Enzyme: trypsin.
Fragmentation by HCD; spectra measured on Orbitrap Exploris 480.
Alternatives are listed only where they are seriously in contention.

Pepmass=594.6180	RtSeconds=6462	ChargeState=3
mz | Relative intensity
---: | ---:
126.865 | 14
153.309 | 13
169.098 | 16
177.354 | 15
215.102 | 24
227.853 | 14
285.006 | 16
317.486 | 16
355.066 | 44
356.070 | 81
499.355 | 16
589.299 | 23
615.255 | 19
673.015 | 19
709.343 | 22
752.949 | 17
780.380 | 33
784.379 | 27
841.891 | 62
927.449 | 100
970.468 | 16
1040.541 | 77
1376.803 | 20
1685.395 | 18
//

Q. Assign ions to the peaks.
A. 927.45: y7, 1040.54: y8, 841.89: y14(2+), 780.38: y6, 784.38: y13(2+), 215.10: b2, 589.30: y9(2+), 709.34: y5

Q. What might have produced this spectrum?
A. VDGDFAHLFASWFNR
Confidence: confident, 99%